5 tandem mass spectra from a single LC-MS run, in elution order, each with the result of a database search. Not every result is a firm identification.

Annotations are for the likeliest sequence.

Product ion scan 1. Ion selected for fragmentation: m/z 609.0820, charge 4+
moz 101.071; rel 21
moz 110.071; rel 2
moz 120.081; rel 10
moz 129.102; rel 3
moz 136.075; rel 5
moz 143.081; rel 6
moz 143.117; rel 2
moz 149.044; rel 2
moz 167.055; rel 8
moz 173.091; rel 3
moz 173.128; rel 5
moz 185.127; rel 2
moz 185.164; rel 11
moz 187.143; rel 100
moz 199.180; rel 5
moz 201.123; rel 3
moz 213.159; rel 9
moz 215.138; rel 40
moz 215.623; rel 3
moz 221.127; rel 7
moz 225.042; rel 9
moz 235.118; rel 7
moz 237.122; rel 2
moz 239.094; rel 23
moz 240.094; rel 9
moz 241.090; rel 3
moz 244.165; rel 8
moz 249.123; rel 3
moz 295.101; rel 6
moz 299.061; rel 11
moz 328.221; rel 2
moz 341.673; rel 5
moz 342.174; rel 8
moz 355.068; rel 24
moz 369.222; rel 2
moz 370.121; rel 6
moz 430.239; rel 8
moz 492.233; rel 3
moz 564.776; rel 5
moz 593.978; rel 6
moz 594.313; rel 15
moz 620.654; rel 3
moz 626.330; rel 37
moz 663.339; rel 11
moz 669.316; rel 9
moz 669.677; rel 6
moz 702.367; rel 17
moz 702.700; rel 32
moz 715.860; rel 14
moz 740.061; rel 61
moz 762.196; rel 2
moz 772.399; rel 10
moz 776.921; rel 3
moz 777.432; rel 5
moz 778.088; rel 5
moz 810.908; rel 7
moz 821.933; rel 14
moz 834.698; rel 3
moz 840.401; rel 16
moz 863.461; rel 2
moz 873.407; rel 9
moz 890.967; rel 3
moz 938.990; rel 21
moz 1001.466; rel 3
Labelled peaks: 244.165 is y2, 715.860 is y12++, 772.399 is y13++, 821.933 is y14++, 593.978 is y15+++, 938.990 is y16++, 626.330 is y16+++, 702.367 is y18+++, 740.061 is y19+++, 215.138 is b2, 328.221 is b3, 129.102 is y1-H2O, 187.143 is a2, 185.164 is int IV-CO, 213.159 is int IV, 235.118 is int PH, 101.071 is imm(Q), 110.071 is imm(H), 136.075 is imm(Y), 594.313 is y15+++ M+1, 702.700 is y18+++ M+1
Candidates, best first:
1. TLIVEPHVIPNRGPYPYNQPK via the M+1 peak	leaning, 80%
2. something unlisted	doubtful, 20%
Measured neutral mass: 2432.299 Da (M+1 peak)

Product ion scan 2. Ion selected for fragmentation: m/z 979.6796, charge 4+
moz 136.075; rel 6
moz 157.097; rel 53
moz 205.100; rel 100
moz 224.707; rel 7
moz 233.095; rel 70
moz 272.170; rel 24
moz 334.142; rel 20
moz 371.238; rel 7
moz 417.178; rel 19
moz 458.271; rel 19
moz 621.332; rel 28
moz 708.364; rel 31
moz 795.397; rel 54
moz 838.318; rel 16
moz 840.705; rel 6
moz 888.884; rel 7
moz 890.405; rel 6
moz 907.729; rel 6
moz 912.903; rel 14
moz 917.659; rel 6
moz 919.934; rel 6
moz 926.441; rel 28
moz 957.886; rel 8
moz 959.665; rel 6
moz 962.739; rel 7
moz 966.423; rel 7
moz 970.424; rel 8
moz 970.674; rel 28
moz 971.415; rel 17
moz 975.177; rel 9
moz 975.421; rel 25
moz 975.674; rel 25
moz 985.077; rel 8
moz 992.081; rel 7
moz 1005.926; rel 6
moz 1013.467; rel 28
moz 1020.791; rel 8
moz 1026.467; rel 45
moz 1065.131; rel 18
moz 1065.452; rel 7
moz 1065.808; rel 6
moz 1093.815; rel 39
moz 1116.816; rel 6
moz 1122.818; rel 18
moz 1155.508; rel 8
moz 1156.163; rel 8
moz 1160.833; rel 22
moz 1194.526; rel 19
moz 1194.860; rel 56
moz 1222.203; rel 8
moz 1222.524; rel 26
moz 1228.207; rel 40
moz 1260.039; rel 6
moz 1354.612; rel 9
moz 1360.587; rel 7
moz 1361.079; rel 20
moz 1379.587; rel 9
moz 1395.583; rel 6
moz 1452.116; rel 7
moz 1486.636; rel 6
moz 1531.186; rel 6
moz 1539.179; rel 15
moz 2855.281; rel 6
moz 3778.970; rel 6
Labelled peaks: 272.170 is y2, 371.238 is y3, 458.271 is y4, 621.332 is y5, 708.364 is y6, 795.397 is y7, 926.441 is y8, 1013.467 is y9, 1360.587 is y25++, 1539.179 is y28++, 1026.467 is y28+++, 1093.815 is y30+++, 1122.818 is y31+++, 1160.833 is y32+++, 1194.526 is y33+++, 1228.207 is y34+++, 233.095 is b2, 334.142 is b3, 838.318 is b8, 971.415 is b18++, 1222.524 is y22-H2O++, 417.178 is b4-H2O, 1486.636 is b28-NH3++, 205.100 is a2, 975.177 is prec-NH3++++, 136.075 is imm(Y), 975.421 is prec-NH3++++ M+1, 975.674 is prec-NH3++++ M+2, 1194.860 is y33+++ M+1, 1361.079 is y25++ M+1
Candidates, best first:
1. TMTTNSSDPFLNSGTYHSRDESTDSGLSMSSYSVPR via the M+1 peak	leaning, 65%
2. TMTTNSSDPFLN(+0.98)SGTYHSRDESTDSGLSMSSYSVPR	doubtful, 20%
3. something unlisted	doubtful, 15%
Measured neutral mass: 3914.689 Da (M+1 peak)

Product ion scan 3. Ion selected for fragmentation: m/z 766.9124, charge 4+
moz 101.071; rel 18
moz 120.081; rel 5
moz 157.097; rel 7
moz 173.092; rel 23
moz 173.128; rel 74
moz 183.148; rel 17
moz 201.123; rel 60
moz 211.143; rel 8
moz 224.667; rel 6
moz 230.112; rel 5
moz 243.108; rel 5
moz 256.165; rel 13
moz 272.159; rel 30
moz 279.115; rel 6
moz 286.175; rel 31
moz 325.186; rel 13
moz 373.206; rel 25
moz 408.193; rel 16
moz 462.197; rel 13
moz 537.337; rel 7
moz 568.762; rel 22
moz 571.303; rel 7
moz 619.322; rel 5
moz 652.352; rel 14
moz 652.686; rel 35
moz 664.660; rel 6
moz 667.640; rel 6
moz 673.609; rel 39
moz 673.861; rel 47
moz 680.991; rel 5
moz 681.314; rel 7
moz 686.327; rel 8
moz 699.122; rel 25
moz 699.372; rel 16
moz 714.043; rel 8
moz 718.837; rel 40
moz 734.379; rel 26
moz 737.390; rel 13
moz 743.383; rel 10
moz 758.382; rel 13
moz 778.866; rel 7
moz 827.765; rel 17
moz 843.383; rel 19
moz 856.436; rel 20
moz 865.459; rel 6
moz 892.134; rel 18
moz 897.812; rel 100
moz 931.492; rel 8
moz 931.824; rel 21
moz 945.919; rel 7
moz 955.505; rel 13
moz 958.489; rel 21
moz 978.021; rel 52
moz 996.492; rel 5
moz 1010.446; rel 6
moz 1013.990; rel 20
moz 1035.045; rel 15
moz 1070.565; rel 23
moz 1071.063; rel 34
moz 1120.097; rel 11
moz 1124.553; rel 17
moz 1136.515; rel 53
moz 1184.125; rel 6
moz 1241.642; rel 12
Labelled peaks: 978.021 is y18++, 652.352 is y18+++, 1035.045 is y19++, 1070.565 is y20++, 714.043 is y20+++, 1120.097 is y21++, 1184.125 is y22++, 827.765 is y23+++, 865.459 is y24+++, 897.812 is y25+++, 931.492 is y26+++, 201.123 is b2, 272.159 is b3, 373.206 is b4, 173.128 is a2, 325.186 is int PLN, 101.071 is imm(Q), 120.081 is imm(F), 652.686 is y18+++ M+1, 931.824 is y26+++ M+1, 1071.063 is y20++ M+1
Candidates, best first:
1. TVATPLNQVANPNSAIFGGARPREEVVQK via the M+1 peak	fairly confident, 85%
2. TVATPLN(+0.98)QVANPNSAIFGGARPREEVVQK	doubtful, 5%
PTMs: none | Measured neutral mass: 3063.620 Da (M+1 peak)

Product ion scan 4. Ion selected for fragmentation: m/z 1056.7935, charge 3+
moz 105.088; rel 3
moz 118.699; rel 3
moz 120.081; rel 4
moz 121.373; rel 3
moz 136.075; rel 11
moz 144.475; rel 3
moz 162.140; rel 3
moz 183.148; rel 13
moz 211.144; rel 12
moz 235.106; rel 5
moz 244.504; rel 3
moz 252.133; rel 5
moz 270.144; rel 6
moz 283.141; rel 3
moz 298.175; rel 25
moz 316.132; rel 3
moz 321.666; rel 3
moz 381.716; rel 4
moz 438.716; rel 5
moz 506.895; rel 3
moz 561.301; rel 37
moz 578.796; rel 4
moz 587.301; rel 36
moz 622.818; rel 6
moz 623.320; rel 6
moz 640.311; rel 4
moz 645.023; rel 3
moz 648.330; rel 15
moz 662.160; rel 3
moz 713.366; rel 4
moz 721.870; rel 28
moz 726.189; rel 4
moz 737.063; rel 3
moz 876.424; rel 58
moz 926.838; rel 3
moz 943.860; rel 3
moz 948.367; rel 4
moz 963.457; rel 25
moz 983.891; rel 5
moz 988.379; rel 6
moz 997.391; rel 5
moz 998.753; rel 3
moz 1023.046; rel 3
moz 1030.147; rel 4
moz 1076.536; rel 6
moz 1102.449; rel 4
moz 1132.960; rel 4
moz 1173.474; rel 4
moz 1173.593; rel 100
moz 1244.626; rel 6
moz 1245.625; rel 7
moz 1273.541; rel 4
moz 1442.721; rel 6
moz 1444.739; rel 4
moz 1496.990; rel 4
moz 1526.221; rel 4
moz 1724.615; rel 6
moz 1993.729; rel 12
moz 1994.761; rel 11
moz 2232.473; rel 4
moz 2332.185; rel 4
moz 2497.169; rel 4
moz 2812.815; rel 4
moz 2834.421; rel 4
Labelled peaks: 561.301 is y5, 648.330 is y6, 876.424 is y8, 438.716 is y8++, 963.457 is y9, 1076.536 is y10, 1173.593 is y11, 587.301 is y11++, 1244.626 is y12, 622.818 is y12++, 1442.721 is y14, 721.870 is y14++, 183.148 is int PL-CO, 211.144 is int PL, 235.106 is int YA, 252.133 is int PPG, 270.144 is int PTA, 298.175 is int PLS, 316.132 is int SPM, 120.081 is imm(F), 136.075 is imm(Y), 623.320 is y12++ M+1, 1245.625 is y12 M+1
Candidates, best first:
1. DC(+57.02)GSQKYAYFN(+0.98)GC(+57.02)SSPTAPLSPMSPPGYK	leaning, 80%
2. DC(+57.02)GSQ(+0.98)KYAYFNGC(+57.02)SSPTAPLSPMSPPGYK	doubtful, 10%
Measured neutral mass: 3167.359 Da

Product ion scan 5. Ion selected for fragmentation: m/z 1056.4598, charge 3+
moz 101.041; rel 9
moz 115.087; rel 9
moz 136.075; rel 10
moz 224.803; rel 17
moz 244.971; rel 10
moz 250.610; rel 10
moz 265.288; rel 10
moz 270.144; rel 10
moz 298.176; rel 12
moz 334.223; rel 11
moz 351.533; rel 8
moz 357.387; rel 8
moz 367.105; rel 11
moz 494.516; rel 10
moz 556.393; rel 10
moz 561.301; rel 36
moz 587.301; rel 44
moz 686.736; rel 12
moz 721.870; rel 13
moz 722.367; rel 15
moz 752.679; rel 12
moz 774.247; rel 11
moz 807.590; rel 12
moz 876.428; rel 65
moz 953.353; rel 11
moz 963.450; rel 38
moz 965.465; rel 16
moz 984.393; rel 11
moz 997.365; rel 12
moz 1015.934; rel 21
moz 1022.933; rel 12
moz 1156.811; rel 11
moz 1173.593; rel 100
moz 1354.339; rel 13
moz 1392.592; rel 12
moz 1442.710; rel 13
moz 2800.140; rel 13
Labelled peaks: 561.301 is y5, 876.428 is y8, 963.450 is y9, 1173.593 is y11, 587.301 is y11++, 721.870 is y14++, 1392.592 is b26-NH3++, 270.144 is int PTA, 298.176 is int PLS, 136.075 is imm(Y), 722.367 is y14++ M+1
Candidates, best first:
1. DC(+57.02)GSQKYAYFNGC(+57.02)SSPTAPLSPMSPPGYK	tentative, 60%
2. something unlisted	tentative, 40%
Measured neutral mass: 3166.358 Da

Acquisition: The material is from Homo sapiens. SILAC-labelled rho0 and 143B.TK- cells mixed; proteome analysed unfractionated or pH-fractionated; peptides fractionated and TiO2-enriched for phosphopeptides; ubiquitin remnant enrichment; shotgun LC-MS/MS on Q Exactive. Sample conditions: material: cells; strain: 143B.TK- and its rho0 derivative (mixed); method: SILAC labelling, Q Exactive; silac mix: rho0 cells versus parental 143B.TK- cells. Proteolytic enzyme: trypsin. The fragments were produced by HCD.